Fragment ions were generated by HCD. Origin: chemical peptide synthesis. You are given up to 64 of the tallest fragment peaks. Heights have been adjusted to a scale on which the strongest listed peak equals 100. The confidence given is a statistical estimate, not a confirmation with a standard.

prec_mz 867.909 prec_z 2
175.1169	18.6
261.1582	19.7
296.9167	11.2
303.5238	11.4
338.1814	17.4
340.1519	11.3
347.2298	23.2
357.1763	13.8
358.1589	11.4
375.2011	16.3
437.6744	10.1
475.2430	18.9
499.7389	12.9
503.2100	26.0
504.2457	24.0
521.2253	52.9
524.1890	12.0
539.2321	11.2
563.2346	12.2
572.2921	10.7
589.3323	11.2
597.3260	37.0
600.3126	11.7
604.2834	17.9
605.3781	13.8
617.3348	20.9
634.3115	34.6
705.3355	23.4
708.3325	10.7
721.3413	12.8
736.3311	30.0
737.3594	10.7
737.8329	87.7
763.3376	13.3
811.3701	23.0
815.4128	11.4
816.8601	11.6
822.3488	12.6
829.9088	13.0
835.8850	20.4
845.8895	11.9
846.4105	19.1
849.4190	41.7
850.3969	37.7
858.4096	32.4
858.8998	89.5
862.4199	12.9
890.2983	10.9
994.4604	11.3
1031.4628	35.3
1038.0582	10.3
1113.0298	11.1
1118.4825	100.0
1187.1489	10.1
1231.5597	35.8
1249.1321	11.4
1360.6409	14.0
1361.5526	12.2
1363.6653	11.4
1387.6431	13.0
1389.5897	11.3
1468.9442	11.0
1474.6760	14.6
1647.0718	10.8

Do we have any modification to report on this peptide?
The answer is no.

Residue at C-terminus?
Arginine, symbol R.

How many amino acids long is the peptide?
A total of 13 residues.

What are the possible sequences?
LFNELSYYTEHYR
Match probability: 0.99

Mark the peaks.
175.1169 -> y1, 261.1582 -> b2, 338.1814 -> y2, 357.1763 -> internal NEL, 375.2011 -> b3, 475.2430 -> y3, 504.2457 -> b4, 589.3323 -> a5, 600.3126 -> b5-NH3, 604.2834 -> y4, 617.3348 -> b5, 705.3355 -> y5, 737.8329 -> y11^2+, 811.3701 -> y12^2+, 849.4190 -> b7-H2O, 850.3969 -> b7-NH3, 858.8998 -> precursor-H2O^2+, 1031.4628 -> y7, 1118.4825 -> y8, 1231.5597 -> y9, 1360.6409 -> y10, 1474.6760 -> y11

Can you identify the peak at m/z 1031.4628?
m/z 1031.4628, ion y7, the last 7 residues (YYTEHYR), charge 1+.

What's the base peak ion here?
The peak at m/z 1118.4825 is assigned to y8, which represents the last 8 residues (SYYTEHYR), charge 1+.